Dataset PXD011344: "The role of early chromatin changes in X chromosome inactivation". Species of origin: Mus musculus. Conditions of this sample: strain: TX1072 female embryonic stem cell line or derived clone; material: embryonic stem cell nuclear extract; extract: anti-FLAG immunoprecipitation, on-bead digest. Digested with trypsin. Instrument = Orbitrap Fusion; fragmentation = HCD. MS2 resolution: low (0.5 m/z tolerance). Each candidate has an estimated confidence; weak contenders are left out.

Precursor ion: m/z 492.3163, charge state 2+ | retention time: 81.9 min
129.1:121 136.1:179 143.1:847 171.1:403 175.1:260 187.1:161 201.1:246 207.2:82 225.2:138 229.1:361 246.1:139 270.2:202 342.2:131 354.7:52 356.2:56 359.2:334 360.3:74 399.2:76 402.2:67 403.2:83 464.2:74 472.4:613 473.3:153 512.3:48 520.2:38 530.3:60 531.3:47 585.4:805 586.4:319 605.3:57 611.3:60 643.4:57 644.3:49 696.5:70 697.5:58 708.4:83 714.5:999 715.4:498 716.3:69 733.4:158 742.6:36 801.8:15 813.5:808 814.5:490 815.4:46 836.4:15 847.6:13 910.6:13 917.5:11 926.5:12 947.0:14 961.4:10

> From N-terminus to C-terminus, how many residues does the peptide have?
Peptide length = 9 residues.

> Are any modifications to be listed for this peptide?
No reportable modification.

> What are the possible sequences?
GIVELLLAR - confident

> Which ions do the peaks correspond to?
143.1	a2
171.1	b2
175.1	y1
229.1	y2-NH3
246.1	y2
270.2	b3
342.2	y3-NH3
359.2	y3
360.3	y3 isotope
399.2	b4
472.4	y4
473.3	y4 isotope
512.3	b5
585.4	y5
586.4	y5 isotope
696.5	y6-H2O
714.5	y6
715.4	y6 isotope
813.5	y7
814.5	y7 isotope

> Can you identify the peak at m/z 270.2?
The ion b3 gives the peak at m/z 270.2; it corresponds to the first 3 residues (GIV), charge 1+.

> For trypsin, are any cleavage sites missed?
Zero missed sites.